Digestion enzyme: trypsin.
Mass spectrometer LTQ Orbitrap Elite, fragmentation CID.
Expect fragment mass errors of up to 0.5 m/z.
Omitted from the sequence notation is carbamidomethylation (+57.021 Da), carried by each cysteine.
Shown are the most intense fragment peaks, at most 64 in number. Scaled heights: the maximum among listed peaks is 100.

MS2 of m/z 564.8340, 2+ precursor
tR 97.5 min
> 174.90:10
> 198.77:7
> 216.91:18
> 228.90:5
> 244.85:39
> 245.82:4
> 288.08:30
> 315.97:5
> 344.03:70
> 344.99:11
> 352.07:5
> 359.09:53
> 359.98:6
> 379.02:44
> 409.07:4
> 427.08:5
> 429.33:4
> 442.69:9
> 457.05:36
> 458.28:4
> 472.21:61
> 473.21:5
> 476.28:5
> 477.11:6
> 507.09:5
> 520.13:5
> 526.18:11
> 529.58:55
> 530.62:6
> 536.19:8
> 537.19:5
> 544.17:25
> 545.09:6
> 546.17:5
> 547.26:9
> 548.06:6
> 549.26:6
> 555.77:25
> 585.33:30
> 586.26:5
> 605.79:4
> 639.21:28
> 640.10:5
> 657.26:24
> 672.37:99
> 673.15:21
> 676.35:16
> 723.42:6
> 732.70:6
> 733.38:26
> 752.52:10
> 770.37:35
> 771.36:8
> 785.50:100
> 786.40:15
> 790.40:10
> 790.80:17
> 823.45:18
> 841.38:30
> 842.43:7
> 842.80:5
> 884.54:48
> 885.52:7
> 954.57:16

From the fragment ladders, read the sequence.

The uncharged mass of the precursor at m/z 564.8340 (2+) is 1127.653 Da.

Series: y; read from: C-terminus; start: water plus a proton (19.018):
y1 174.90: +155.88 = R
y2 288.08: +113.18 = L/I
y3 359.09: +71.01 = A
y4 472.21: +113.12 = L/I
y5 585.33: +113.12 = L/I
y6 672.37: +87.04 = S
y7 785.50: +113.13 = L/I
y8 884.54: +99.04 = V
Whole peptide (MH+) minus the last y ion: 244.12 = a gap that could be D + E, or F + P, or L/I + M, or M(+15.99) + P

b ions read from the N-terminal end; the starting point is a proton (1.007):
b2 244.85: +243.84 = a gap that could be D + E, or F + P, or L/I + M, or M(+15.99) + P
b3 344.03: +99.18 = V
b4 457.05: +113.02 = L/I
b5 544.17: +87.12 = S
b6 657.26: +113.09 = L/I
b7 770.37: +113.11 = L/I
b8 841.38: +71.01 = A
b9 954.57: +113.19 = L/I
Delta (MH+ - H2O - last b): 156.08 = R

So far the sequence reads {243.84}VLSLLALR, with masses in place of the unread parts. Mass does not tell L from I, so L stands for either.

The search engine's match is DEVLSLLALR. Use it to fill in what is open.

The gap of 243.84 is DE, calculated 244.070.
Whole peptide: calculated 1127.655 Da, measured 1127.653.

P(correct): 0.99
Assignments: 174.90 -> y(1); 288.08 -> y(2); 359.09 -> y(3); 472.21 -> y(4); 585.33 -> y(5); 672.37 -> y(6); 785.50 -> y(7); 884.54 -> y(8); 442.69 -> y(8)^2+; 244.85 -> b(2); 344.03 -> b(3); 457.05 -> b(4); 544.17 -> b(5); 657.26 -> b(6); 770.37 -> b(7); 841.38 -> b(8); 954.57 -> b(9); 526.18 -> b(5)-H2O; 639.21 -> b(6)-H2O; 823.45 -> b(8)-H2O; 216.91 -> a(2); 315.97 -> a(3); 555.77 -> precursor-H2O^2+; 359.98 -> y(3) 13C; 473.21 -> y(4) 13C; 545.09 -> b(5) 13C; 586.26 -> y(5) 13C; 640.10 -> b(6)-H2O 13C; 771.36 -> b(7) 13C; 786.40 -> y(7) 13C; 842.43 -> b(8) 13C; 885.52 -> y(8) 13C